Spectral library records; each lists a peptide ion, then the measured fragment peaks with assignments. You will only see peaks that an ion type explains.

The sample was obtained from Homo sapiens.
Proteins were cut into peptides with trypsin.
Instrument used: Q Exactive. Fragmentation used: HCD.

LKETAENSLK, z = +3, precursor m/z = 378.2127
	129.102 ... 100 (y1-H2O)
	130.086 ... 36 (y1-NH3)
	147.113 ... 52 (y1)
	242.186 ... 11 (b2)
	260.197 ... 13 (y2)
	347.229 ... 27 (y3)
	444.246 ... 24 (y4-NH3)
	461.272 ... 70 (y4)
	472.276 ... 12 (b4)
	501.267 ... 10 (y9-H2O²⁺)
	510.277 ... 18 (y9²⁺)
	543.313 ... 13 (b5)
	572.302 ... 41 (y5-H2O)
	590.314 ... 48 (y5)
Estimated confidence: 0.99